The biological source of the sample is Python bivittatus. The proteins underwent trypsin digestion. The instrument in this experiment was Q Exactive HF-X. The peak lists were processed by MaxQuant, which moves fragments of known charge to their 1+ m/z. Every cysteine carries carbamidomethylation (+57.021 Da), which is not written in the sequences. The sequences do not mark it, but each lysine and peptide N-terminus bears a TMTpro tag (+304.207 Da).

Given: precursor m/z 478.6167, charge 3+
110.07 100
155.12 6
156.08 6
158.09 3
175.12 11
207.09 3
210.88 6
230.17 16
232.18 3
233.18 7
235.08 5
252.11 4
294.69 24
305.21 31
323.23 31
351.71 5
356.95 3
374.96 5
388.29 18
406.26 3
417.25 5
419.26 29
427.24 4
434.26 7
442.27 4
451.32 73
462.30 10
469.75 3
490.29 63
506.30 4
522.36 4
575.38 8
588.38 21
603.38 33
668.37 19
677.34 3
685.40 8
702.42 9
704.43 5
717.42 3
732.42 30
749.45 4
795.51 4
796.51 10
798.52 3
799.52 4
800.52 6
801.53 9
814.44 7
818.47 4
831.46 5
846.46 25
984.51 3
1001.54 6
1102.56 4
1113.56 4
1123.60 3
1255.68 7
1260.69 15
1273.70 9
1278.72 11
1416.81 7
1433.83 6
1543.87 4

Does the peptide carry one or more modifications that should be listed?
Modifications to report: none.

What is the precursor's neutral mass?
1432.828 Da, the result of (m/z minus 1.00728) times 3.

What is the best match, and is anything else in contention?
NALENHK (confidence 0.99)

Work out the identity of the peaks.
m/z 110.07: immonium H
m/z 252.11: int NH
m/z 294.69: y2++
m/z 305.21: intact tag
m/z 351.71: y3++
m/z 419.26: b1+
m/z 451.32: y1+
m/z 462.30: a2+
m/z 490.29: b2+
m/z 575.38: a3+
m/z 588.38: y2+
m/z 603.38: b3+
m/z 685.40: y3-NH3+
m/z 702.42: y3+
m/z 704.43: a4+
m/z 717.42: parent++
m/z 732.42: b4+
m/z 814.44: y4-NH3+
m/z 818.47: a5+
m/z 831.46: y4+
m/z 846.46: b5+
m/z 1433.83: parent+

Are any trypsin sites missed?
No missed sites.

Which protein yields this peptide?
A-kinase anchor protein 6 (AKAP6, A0A9F2KWM9), residues 951 to 957.